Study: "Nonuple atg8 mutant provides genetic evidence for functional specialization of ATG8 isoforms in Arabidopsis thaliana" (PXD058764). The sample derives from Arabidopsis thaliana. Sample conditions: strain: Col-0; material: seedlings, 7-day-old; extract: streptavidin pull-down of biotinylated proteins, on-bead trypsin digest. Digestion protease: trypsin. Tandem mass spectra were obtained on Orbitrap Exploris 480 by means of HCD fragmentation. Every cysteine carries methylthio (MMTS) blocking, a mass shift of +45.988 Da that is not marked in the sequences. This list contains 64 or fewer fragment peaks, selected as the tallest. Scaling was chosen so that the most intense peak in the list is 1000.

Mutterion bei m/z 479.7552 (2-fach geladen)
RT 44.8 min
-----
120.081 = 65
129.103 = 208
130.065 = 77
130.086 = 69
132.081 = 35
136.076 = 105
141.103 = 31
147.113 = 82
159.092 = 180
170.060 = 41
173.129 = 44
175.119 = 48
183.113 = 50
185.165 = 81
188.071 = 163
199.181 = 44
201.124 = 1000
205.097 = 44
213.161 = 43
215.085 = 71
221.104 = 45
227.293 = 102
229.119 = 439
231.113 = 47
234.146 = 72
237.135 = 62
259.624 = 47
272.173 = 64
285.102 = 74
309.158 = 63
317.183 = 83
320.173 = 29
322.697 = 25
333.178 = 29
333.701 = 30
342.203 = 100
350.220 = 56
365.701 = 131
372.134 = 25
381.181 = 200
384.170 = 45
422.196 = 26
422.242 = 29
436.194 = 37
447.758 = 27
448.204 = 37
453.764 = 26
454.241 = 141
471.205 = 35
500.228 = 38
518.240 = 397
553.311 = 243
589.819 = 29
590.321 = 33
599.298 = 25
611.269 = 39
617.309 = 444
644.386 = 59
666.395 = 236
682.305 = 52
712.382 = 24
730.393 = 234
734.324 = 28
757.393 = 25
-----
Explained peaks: {"y1 +K": 147.113, "y2 +S": 234.146, "y3 +M[Oxidation]": 381.181, "y4 +H": 518.240, "y4^2": 259.624, "y5 +V": 617.309, "y5^2": 309.158, "y6 +I": 730.393, "y6^2": 365.701, "y7^2 +L": 422.242, "b2 +DL": 229.119, "b3 +I": 342.203, "y1-18": 129.103, "y1-17": 130.086, "y3-64": 317.183, "y4-64": 454.241, "y4-18": 500.228, "y5-64": 553.311, "y5-18": 599.298, "y6-64": 666.395, "y6-18": 712.382, "y6-64^2": 333.701, "a2": 201.124, "precursor-64^2": 447.758, "int(IV-28)": 185.165, "int(IV)": 213.161, "int(VH)": 237.135, "int(HM[Oxidation])": 285.102, "int(IVH)": 350.220, "int(HM[Oxidation]S)": 372.134, "int(VHM[Oxidation])": 384.170, "int(VHM[Oxidation]S)": 471.205}
Top hit: DLIVHM[Oxidation]SK
Chance of being right: 99%
Modifications: oxidation on M6; Cleavages seen: 7 of 7; Termini: one end was not made by the enzyme; Residues whose order the peaks leave open: none